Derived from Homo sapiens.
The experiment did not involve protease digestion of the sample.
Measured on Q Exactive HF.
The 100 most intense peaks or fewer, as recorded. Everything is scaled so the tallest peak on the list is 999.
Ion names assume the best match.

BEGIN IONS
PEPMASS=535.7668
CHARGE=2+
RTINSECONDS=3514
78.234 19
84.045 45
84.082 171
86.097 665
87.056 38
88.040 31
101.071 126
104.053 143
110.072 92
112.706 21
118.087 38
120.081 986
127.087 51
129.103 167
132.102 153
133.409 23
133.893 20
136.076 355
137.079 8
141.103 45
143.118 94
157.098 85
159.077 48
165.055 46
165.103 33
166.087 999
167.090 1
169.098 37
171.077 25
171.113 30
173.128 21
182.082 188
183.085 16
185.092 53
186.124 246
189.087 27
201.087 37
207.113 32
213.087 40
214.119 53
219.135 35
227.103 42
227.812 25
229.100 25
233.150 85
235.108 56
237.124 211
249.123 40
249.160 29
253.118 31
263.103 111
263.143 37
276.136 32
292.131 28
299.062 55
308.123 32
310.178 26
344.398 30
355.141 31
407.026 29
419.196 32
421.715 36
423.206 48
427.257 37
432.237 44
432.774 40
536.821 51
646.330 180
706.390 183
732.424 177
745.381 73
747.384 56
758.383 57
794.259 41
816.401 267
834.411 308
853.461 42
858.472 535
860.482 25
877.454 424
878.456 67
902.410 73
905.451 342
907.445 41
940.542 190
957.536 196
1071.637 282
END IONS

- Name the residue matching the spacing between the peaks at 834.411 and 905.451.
  The peaks are 71.040 apart, matching alanine (A) with residue mass 71.037.

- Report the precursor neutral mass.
  Evaluating 2 × (m/z − 1.00728) gives 1069.519 Da.

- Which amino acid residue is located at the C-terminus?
  It is phenylalanine (F).

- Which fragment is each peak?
  y(1)	166.087
y(2)	237.124
b(2)	276.136
b(3)	432.237
b(5)	646.330
b(6)	747.384
b(7)	834.411
b(8)	905.451
b(7)-18	816.401
a(8)	877.454
immonium Q-17	84.045
immonium D	88.040
immonium Q	101.071
immonium F	120.081
y(1)+i	167.090
a(8)+i	878.456

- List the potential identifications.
  FQRVDTSAF (prob. 0.99)